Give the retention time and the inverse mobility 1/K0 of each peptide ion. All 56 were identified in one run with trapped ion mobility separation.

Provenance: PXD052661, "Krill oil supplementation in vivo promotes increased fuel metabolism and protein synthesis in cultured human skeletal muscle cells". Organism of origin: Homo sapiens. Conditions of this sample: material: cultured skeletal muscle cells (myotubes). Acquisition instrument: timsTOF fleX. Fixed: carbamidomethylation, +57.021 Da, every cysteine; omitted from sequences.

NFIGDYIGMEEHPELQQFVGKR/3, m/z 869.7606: 39.4 min, 1/K0 0.940
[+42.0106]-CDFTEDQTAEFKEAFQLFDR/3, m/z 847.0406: 56.1 min, 1/K0 0.958
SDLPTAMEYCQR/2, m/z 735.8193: 21.9 min, 1/K0 0.900
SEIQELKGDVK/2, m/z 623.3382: 13.5 min, 1/K0 0.871
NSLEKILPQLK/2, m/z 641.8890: 44.1 min, 1/K0 0.876
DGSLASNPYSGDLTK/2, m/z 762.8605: 22.8 min, 1/K0 0.929
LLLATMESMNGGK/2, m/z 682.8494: 30.4 min, 1/K0 0.886
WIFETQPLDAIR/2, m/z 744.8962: 44.3 min, 1/K0 0.950
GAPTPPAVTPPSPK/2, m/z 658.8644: 19.7 min, 1/K0 0.870
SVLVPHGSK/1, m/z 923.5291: 8.2 min, 1/K0 1.265
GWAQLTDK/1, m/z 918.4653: 17.8 min, 1/K0 1.274
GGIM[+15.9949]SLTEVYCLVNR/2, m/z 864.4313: 42.8 min, 1/K0 0.999
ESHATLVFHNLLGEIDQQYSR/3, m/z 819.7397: 40.0 min, 1/K0 0.873
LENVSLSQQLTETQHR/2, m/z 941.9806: 21.6 min, 1/K0 1.091
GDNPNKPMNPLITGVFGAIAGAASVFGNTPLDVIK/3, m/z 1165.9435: 65.3 min, 1/K0 1.031
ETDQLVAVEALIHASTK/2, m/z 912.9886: 42.3 min, 1/K0 1.087
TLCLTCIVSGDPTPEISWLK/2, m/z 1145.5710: 53.9 min, 1/K0 1.143
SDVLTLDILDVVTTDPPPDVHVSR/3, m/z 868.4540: 54.6 min, 1/K0 0.906
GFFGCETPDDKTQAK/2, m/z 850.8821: 17.0 min, 1/K0 0.993
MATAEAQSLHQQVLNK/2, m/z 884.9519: 16.1 min, 1/K0 1.066
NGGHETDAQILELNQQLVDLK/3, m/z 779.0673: 37.2 min, 1/K0 0.934
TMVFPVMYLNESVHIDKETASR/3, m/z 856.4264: 40.2 min, 1/K0 0.961
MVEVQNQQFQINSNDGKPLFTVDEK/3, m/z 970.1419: 33.9 min, 1/K0 0.930
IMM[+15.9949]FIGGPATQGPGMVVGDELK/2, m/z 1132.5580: 44.8 min, 1/K0 1.132
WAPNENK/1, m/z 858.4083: 8.1 min, 1/K0 1.194
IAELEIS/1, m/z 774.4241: 27.8 min, 1/K0 1.160
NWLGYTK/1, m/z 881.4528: 19.5 min, 1/K0 1.247
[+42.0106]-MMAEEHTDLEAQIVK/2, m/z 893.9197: 33.2 min, 1/K0 1.042
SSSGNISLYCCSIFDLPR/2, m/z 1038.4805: 44.6 min, 1/K0 1.063
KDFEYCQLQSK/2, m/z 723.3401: 13.9 min, 1/K0 0.900
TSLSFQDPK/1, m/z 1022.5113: 17.0 min, 1/K0 1.277
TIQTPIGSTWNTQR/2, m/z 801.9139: 26.0 min, 1/K0 0.949
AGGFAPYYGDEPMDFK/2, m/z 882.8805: 33.8 min, 1/K0 1.004
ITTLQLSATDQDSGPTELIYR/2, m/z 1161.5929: 38.8 min, 1/K0 1.150
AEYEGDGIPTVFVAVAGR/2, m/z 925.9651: 43.0 min, 1/K0 1.008
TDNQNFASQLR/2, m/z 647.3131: 16.7 min, 1/K0 0.861
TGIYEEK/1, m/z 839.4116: 8.7 min, 1/K0 1.209
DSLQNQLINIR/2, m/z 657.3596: 31.2 min, 1/K0 0.881
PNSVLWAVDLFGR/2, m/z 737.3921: 53.8 min, 1/K0 0.925
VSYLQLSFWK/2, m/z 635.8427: 43.8 min, 1/K0 0.853
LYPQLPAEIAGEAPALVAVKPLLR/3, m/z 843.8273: 53.4 min, 1/K0 1.014
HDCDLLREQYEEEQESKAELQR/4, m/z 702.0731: 20.2 min, 1/K0 0.879
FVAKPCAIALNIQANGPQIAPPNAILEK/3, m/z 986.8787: 42.7 min, 1/K0 0.963
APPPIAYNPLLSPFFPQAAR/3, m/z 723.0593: 56.4 min, 1/K0 0.886
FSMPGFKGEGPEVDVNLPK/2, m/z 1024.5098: 36.8 min, 1/K0 1.075
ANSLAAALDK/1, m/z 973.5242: 18.2 min, 1/K0 1.277
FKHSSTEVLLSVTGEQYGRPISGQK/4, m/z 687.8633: 23.8 min, 1/K0 0.882
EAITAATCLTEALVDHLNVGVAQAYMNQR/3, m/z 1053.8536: 56.8 min, 1/K0 0.991
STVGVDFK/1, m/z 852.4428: 16.6 min, 1/K0 1.222
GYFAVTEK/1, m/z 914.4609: 17.1 min, 1/K0 1.273
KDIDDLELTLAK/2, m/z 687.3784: 27.9 min, 1/K0 0.922
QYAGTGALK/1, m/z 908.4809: 9.6 min, 1/K0 1.262
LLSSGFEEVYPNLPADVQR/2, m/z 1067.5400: 40.0 min, 1/K0 1.102
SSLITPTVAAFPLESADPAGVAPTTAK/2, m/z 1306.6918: 47.7 min, 1/K0 1.211
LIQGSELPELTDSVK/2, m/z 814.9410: 32.4 min, 1/K0 0.975
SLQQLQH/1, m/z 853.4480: 10.0 min, 1/K0 1.213